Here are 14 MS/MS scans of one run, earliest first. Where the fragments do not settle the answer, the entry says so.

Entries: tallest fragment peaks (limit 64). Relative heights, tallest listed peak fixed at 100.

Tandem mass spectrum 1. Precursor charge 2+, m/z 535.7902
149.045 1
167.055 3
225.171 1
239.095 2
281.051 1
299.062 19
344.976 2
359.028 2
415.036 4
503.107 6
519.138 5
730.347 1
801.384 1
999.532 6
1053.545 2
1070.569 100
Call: RLPNGEGTRA
Estimated confidence: tentative, 60%
Matched peaks:
parent: 1070.569
y8: 801.384

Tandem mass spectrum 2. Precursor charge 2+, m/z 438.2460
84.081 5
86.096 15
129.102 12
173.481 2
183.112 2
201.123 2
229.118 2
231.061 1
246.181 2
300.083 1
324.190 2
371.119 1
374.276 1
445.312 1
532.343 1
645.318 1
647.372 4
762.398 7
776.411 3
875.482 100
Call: LDDSAKKV
Estimated confidence: firm, 99%
Matched peaks:
parent: 875.482
L/I immonium: 86.096
y7: 762.398
K-NH3 immonium: 84.081
y6: 647.372
y6++: 324.190
b2: 229.118
y2: 246.181
a2: 201.123
y5: 532.343
y3: 374.276
y4: 445.312

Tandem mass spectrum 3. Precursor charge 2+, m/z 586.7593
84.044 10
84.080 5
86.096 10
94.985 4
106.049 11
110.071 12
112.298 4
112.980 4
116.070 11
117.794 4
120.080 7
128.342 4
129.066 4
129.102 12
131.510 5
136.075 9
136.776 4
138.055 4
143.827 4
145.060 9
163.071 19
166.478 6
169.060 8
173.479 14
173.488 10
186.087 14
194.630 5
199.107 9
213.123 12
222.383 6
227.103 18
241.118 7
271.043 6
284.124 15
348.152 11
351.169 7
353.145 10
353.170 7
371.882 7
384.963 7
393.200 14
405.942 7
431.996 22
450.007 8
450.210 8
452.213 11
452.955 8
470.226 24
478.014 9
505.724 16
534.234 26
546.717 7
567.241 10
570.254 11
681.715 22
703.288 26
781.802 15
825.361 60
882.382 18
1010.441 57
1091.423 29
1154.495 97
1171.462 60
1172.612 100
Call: unassigned

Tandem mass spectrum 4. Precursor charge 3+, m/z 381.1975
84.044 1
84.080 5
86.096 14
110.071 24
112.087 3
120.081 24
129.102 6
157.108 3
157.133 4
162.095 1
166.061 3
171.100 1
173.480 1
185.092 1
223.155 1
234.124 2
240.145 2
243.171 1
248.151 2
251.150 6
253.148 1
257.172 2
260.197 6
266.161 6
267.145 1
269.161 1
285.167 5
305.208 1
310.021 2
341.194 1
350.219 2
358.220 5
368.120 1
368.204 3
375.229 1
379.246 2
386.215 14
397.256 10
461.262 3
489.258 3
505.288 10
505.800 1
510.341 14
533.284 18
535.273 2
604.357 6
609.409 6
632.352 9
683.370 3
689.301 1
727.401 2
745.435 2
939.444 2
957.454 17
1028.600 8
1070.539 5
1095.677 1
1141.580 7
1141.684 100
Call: ALDDHHALHL
Estimated confidence: good, 90%
Matched peaks:
H immonium: 110.071
y8: 957.454
L/I immonium: 86.096
parent: 1141.580
y2-H2O: 251.150
y9: 1070.539
a2: 157.133
y8-H2O: 939.444
y6: 727.401
y2: 269.161
b6: 689.301
Further peaks fit a co-eluting peptide: RQTFVIHKL/3 at m/z 381.23, with y2 260.197, b2 285.167, b3 386.215, y3 397.256, y4 510.341, b4 533.284, y5 609.409, b5 632.352, b6 745.435

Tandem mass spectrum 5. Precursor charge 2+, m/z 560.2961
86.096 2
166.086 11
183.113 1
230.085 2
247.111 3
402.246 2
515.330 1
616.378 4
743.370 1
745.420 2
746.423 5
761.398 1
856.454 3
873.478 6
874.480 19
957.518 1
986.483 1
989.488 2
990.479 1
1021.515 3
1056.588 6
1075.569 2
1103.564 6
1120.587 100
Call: VM[Oxidation]QETLRNL
Estimated confidence: fair, 70%
Runners-up: VM[Oxidation]QETIRNL (speculative, 20%)
These differ only by I and L, which have the same mass.
Matched peaks, assuming the first:
y7: 873.478
y5: 616.378
y7-NH3: 856.454
b2: 247.111
y6: 745.420
L/I immonium: 86.096
y3: 402.246
b2-CH4SO: 183.113
y4: 515.330

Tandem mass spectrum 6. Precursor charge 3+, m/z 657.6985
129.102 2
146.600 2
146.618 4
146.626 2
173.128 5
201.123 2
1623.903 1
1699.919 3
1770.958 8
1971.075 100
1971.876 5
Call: SLAGAEKNGLVKIKVAEDE
Estimated confidence: tentative, 60%
Matched peaks:
parent: 1971.075
y17: 1770.958
a2: 173.128
y16: 1699.919
b2: 201.123

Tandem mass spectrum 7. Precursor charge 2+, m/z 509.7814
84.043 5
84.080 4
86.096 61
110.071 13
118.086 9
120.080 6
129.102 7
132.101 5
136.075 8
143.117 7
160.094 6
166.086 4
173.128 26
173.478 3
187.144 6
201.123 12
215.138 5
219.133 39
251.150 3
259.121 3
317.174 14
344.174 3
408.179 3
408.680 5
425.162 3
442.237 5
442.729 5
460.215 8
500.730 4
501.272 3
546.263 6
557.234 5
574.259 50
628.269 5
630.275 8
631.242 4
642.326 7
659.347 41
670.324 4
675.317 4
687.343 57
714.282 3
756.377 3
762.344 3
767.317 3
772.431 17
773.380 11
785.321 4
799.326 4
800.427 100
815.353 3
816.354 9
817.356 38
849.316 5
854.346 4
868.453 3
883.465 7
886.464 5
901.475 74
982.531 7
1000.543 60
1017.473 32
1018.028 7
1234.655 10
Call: RSSENILTV
Estimated confidence: good, 90%
Matched peaks:
b7: 800.427
b8: 901.475
L/I immonium: 86.096
b6: 687.343
b5: 574.259
a6: 659.347
y2: 219.133
a7: 772.431
y2-H2O: 201.123
y1: 118.086
b4: 460.215
b8-H2O: 883.465
a5: 546.263
internal LT-CO: 187.144
b8-H2O++: 442.237
internal LT: 215.138
b8-NH3++: 442.729
b5-NH3: 557.234
E-H2O immonium: 84.043
parent-NH3++: 501.272
b6++: 344.174

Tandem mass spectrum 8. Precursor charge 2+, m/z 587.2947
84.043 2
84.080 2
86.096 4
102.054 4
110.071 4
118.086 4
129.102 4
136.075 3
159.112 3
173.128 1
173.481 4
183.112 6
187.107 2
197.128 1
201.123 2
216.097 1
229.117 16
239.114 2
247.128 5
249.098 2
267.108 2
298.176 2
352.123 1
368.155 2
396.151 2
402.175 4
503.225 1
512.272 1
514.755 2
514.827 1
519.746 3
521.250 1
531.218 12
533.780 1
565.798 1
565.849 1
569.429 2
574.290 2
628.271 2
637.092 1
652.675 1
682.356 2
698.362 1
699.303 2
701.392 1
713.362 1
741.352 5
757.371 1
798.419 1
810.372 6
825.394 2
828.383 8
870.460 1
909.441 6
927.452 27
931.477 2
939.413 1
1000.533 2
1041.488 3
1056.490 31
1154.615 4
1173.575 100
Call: YTHEPISVEV
Estimated confidence: firm, 99%
Matched peaks:
parent: 1173.575
b9: 1056.490
b8: 927.452
y2-H2O: 229.117
b4: 531.218
b7: 828.383
b8-H2O: 909.441
b7-H2O: 810.372
internal IS-H2O: 183.112
y2: 247.128
b6: 741.352
b3: 402.175
L/I immonium: 86.096
E immonium: 102.054
y1: 118.086
H immonium: 110.071
internal SV-CO: 159.112
b9-H2O++: 519.746
Y immonium: 136.075
internal HE: 267.108
internal THE: 368.155
internal TH: 239.114
internal IS: 201.123
b5: 628.271
internal PIS: 298.176
internal HE-H2O: 249.098
internal SV: 187.107
E-H2O immonium: 84.043
a6: 713.362
a4: 503.225
internal IS-CO: 173.128

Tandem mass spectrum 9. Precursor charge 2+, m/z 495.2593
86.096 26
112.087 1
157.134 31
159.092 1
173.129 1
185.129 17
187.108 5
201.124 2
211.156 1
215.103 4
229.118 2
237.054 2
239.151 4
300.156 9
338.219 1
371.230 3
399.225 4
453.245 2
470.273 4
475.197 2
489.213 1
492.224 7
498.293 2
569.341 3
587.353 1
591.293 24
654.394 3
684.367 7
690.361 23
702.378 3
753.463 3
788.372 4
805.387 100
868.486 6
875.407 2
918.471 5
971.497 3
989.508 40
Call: ALDVVRVDC
Estimated confidence: firm, 99%
Matched peaks:
y7: 805.387
parent: 989.508
a2: 157.134
L/I immonium: 86.096
y5: 591.293
y6: 690.361
b2: 185.129
b3: 300.156
y4: 492.224
b8: 868.486
y8: 918.471
internal DV-CO: 187.108
internal DVVR: 470.273
internal DV: 215.103
b4: 399.225
b7: 753.463
b6: 654.394
a4: 371.230
y4-NH3: 475.197
b5: 498.293
y2: 237.054
internal LD-CO: 201.124
internal LD: 229.118
R-NH3 immonium: 112.087

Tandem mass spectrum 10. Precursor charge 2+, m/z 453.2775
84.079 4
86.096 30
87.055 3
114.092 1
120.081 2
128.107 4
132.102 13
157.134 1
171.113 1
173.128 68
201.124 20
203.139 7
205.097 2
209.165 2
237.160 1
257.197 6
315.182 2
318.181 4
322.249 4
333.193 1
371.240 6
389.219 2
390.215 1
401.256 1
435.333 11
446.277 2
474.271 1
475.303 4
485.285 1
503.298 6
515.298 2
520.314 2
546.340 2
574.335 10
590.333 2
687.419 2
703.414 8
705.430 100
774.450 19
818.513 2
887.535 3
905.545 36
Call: SIGKFGLAL
Estimated confidence: firm, 99%
Matched peaks:
y7: 705.430
a2: 173.128
parent: 905.545
L/I immonium: 86.096
b2: 201.124
b8: 774.450
y1: 132.102
b7: 703.414
y2: 203.139
internal FGL: 318.181
b6: 590.333
internal FGLA: 389.219
internal FG: 205.097
y5: 520.314
F immonium: 120.081
y8: 818.513
b5-H2O: 515.298
internal IGKF: 446.277
internal GKFG: 390.215
internal GKF: 333.193
internal IG: 171.113
y1-H2O: 114.092

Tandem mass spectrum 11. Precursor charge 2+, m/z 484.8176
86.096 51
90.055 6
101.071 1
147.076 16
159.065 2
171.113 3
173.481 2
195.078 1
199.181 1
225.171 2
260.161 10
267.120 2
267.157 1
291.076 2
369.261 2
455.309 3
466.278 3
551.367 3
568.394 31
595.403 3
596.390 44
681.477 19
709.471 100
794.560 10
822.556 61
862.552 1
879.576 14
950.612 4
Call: RLVNILIGA
Estimated confidence: firm, 99%
Matched peaks:
b6: 709.471
b7: 822.556
L/I immonium: 86.096
b5: 596.390
a5: 568.394
a6: 681.477
y2: 147.076
b8: 879.576
a7: 794.560
y3: 260.161
y1: 90.055
b4-NH3: 466.278
internal IG: 171.113
b3: 369.261
b8-NH3: 862.552

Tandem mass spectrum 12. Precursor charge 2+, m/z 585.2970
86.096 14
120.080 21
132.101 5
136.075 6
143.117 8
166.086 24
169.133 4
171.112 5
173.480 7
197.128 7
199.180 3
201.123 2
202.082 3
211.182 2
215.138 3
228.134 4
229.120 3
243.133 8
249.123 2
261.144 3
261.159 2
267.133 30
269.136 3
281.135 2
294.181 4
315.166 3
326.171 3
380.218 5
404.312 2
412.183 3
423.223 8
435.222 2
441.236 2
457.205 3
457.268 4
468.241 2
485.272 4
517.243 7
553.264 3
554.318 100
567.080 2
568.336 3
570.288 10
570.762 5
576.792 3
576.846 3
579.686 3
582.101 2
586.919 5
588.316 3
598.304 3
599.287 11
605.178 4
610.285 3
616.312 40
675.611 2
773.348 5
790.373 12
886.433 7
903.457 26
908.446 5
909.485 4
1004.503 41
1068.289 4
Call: AVGDNIGYITF
Estimated confidence: firm, 99%
Matched peaks:
b10: 1004.503
y2: 267.133
b9: 903.457
y1: 166.086
F immonium: 120.080
L/I immonium: 86.096
b8: 790.373
b6: 570.288
a2: 143.117
b9-NH3: 886.433
internal IT-H2O: 197.128
Y immonium: 136.075
b8-NH3: 773.348
b2: 171.112
y3: 380.218
b3: 228.134
b5: 457.205
b7-NH3: 610.285
internal IT: 215.138
b6-NH3: 553.264
y2-H2O: 249.123
internal GYIT: 435.222
Further peaks fit a co-eluting peptide: AMSNLVPPVEL/2 at m/z 585.32, with y1 132.101, y2 261.144, y4 457.268, b5 517.243, y5 554.318, b6 616.312, b9 909.485

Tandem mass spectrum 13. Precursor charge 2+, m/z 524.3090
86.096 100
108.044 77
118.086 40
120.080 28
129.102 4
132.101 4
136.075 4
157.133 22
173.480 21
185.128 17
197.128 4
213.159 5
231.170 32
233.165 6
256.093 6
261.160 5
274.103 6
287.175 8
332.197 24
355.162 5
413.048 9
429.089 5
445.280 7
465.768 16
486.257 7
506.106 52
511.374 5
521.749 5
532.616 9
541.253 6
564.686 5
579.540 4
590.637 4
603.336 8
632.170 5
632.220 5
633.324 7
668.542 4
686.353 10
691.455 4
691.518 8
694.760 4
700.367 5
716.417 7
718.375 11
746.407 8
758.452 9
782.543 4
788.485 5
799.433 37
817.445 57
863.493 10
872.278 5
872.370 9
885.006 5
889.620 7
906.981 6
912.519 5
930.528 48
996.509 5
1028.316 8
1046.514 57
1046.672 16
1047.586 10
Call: ALFIGDTVLV
Estimated confidence: firm, 99%
Matched peaks:
L/I immonium: 86.096
b8: 817.445
b9: 930.528
y1: 118.086
b8-H2O: 799.433
y2: 231.170
F immonium: 120.080
b3: 332.197
a2: 157.133
b2: 185.128
b7: 718.375
y8: 863.493
y6: 603.336
b4: 445.280
y7: 716.417
internal GDT: 274.103
internal LF-CO: 233.165
internal GDT-H2O: 256.093
internal LF: 261.160
b7-H2O: 700.367
y2-H2O: 213.159
b9-H2O: 912.519

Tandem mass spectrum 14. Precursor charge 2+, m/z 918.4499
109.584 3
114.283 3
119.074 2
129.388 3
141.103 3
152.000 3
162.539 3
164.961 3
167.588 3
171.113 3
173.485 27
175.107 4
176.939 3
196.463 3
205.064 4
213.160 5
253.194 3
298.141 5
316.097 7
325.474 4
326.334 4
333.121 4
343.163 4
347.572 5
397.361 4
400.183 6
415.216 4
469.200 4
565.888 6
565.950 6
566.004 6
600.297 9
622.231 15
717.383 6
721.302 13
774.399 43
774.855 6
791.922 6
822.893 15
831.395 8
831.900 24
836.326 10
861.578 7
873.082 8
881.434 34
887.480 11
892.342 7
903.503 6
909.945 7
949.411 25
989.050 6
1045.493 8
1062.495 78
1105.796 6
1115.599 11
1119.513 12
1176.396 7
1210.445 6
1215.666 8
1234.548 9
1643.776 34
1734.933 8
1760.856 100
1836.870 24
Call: SMQM[Oxidation]GAVDLLGGGLDSLVG
Estimated confidence: tentative, 55%
Runners-up: SM[Oxidation]QMGAVDLLGGGLDSLVG (speculative, 30%)
The fragments leave the site open.
Matched peaks, assuming the first:
b18: 1760.856
b10: 1062.495
y9: 774.399
b17-H2O: 1643.776
b9: 949.411
b6: 622.231
b7: 721.302
b11: 1119.513
y12: 1115.599
y10: 887.480
b8: 836.326
y8: 717.383
internal LV: 213.160
internal DSLV: 415.216
internal GAVD: 343.163
internal QM[Oxidation]G: 333.121
y2: 175.107
internal M[Oxidation]G: 205.064
internal AV: 171.113

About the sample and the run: The sample originates from Homo sapiens. Measurement was carried out with no protease digestion. Source instrument: Orbitrap Fusion.